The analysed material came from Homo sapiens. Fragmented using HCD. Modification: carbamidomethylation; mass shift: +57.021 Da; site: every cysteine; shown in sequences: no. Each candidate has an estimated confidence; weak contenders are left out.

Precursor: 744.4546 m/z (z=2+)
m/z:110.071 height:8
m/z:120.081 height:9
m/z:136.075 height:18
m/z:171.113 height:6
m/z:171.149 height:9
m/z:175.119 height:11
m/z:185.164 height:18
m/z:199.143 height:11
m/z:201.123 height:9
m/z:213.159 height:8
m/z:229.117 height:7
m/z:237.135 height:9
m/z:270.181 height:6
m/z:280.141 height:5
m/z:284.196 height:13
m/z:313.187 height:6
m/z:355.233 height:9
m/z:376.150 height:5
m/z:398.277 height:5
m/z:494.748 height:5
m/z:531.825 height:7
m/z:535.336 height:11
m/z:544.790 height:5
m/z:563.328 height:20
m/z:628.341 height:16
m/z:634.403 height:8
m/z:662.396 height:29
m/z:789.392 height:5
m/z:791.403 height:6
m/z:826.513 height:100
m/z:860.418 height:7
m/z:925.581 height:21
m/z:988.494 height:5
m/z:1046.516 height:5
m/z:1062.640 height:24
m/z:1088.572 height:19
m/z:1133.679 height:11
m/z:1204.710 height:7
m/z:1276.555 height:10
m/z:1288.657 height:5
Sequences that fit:
1) GILAAHVPTLQVLR 99%
PTMs: none
Molecular formula: C68H118N20O17
Calculated mass: 1486.8984 Da
Species: Homo sapiens
Measured neutral mass: 1486.895 Da
Order taken from the database: G1-I2, P8-L13
Fragment matches:
ion	m/z
imm H	110.071
b2	171.113
y1	175.119
int. VL-CO	185.164
int. VL	213.159
int. HV	237.135
int. AAH	280.141
b3	284.196
b4	355.233
y9 2+	531.825
a6	535.336
b6	563.328
a7	634.403
b7	662.396
y7	826.513
y8	925.581
y9	1062.640
y10	1133.679
y11	1204.710